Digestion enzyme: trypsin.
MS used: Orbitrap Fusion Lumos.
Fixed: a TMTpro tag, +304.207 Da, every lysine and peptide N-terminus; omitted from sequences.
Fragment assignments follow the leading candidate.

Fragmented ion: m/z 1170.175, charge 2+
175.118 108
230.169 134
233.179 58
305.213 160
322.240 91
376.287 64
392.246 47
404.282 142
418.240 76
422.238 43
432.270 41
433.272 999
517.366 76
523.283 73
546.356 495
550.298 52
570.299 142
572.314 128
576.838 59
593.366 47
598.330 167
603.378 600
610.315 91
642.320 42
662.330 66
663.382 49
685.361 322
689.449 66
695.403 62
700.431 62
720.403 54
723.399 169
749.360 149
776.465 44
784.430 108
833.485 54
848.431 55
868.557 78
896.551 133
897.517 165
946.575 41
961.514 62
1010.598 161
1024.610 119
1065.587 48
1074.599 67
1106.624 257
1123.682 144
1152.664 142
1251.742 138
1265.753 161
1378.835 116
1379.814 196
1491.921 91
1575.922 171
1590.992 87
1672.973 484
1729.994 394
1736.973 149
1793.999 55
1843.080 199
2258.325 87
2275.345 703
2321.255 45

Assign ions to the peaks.
y1 +R = 175.12 | y4 +GVS = 418.24 | y6 +PM(+15.99) = 662.33 | y7 +S = 749.36 | y8 +V = 848.43 | y9 +L = 961.51 | y10 +I = 1074.60 | y16 = 1736.97 | y17 +G = 1794.00 | b1 +Q = 433.27 | b2 +L = 546.36 | b3 +G = 603.38 | b4 +P = 700.43 | b6 +PV = 896.55 | b7 +Q = 1024.61 | b8 +Q = 1152.66 | b9 +I = 1265.75 | b10 +I = 1378.84 | b11 +L = 1491.92 | b12 +V = 1590.99 | y6-CH4SO = 598.33 | y7-CH4SO = 685.36 | y8-CH4SO = 784.43 | y9-CH4SO = 897.52 | y10-CH4SO = 1010.60 | y11-CH4SO = 1123.68 | y12-CH4SO = 1251.74 | y15-CH4SO = 1575.92 | y16-CH4SO = 1672.97 | y17-CH4SO = 1729.99 | y18-CH4SO = 1843.08 | a6 = 868.56 | int. PPVQ = 422.24 | int. PPVQQ = 550.30 | int. PPVQQI = 663.38 | whole tag = 305.21

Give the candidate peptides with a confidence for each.
QLGPPVQQIILVSPM(+15.99)GVSR (prob. 99%)

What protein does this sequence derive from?
General vesicular transport factor p115 (Uso1, Q9Z1Z0), residues 152 to 170.

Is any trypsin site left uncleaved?
Missed sites: 0.